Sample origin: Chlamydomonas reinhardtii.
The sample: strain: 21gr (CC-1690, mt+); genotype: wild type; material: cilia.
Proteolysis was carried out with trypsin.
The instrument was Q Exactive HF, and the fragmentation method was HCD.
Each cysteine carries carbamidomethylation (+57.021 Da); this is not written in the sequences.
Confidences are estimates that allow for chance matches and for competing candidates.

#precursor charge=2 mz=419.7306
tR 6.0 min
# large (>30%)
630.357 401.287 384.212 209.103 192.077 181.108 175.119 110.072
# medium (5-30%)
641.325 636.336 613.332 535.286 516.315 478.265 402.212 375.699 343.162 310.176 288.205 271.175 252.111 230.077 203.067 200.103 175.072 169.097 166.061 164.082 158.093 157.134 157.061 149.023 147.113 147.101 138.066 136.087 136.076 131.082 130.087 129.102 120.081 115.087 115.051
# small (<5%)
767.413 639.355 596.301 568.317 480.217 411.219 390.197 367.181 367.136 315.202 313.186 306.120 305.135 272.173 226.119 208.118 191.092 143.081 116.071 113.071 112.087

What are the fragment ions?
{"imm H": 110.072, "imm R-17": 112.087, "y1-17": 158.093, "y1": 175.119, "a2": 181.108, "b2-18": 191.092, "b2": 209.103, "ND internal": 230.077, "HN internal": 252.111, "y2-17": 271.175, "y2": 288.205, "b3-18": 305.135, "b3-17": 306.120, "NDL internal": 343.162, "HND internal": 367.136, "y6-17^2": 375.699, "y6^2": 384.212, "y3": 401.287, "p-17^2": 411.219, "HNDL internal": 480.217, "y4": 516.315, "y5-17": 613.332, "y5": 630.357, "y6": 767.413}

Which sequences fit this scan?
AHNDLIR (confident)

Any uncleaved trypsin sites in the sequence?
The peptide contains none.

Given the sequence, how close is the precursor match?
Taking 419.7301 as the calculated m/z, the error equals +1.1 ppm.

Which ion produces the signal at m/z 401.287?
The peak at m/z 401.287 is assigned to y3, which represents the last 3 residues (LIR), charge 1+.